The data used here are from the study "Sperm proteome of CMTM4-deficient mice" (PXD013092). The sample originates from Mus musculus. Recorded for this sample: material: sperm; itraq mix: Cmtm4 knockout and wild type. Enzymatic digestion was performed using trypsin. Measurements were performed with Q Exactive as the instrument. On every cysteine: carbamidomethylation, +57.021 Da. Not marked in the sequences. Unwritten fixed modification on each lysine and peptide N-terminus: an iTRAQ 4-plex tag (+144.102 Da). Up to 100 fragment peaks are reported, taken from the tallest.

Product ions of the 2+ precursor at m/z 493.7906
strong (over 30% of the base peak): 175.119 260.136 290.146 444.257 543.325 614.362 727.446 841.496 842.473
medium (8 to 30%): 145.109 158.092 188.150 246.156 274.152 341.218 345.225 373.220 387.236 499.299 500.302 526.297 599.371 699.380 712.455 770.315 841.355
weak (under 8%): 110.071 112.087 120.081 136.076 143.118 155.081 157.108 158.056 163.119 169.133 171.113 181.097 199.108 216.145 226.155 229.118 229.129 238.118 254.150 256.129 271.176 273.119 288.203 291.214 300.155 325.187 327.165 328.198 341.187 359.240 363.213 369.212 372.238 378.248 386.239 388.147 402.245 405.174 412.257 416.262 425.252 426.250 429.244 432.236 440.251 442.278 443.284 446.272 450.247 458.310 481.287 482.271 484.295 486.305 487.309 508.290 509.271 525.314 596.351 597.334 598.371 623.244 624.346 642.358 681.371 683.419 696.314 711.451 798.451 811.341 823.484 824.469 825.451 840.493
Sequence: DLAPTGIR
Reliability: 99%
Modified residues: only the fixed ones | Bonds covered: 7 of 7 | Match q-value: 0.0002 | Protein match: 3-hydroxyacyl-CoA dehydrogenase type-2 (Hsd17b10, O08756) | Location: 185-192 | Species: Mus musculus | Order not fixed by the main ion series: none
Fragment matches: immonium R-NH3 = 112.087 | GI-CO internal = 143.118 | whole tag = 145.109 | y1-H2O = 157.108 | y1-NH3 = 158.092 | GI internal = 171.113 | y1 = 175.119 | PT-H2O internal = 181.097 | PT internal = 199.108 | PTG-H2O internal = 238.118 | PTG internal = 256.129 | b1 = 260.136 | y2-NH3 = 271.176 | y2 = 288.203 | APTG internal = 327.165 | y3-NH3 = 328.198 | y3 = 345.225 | PTGI internal = 369.212 | b2 = 373.220 | a3 = 416.262 | b3-H2O = 426.250 | y4-NH3 = 429.244 | b3 = 444.257 | y4 = 446.272 | y5-H2O = 525.314 | y5-NH3 = 526.297 | y5 = 543.325 | y6-H2O = 596.351 | y6-NH3 = 597.334 | y6 = 614.362 | b5-H2O = 624.346 | b5 = 642.358 | b6-H2O = 681.371 | b6 = 699.380 | y7 = 727.446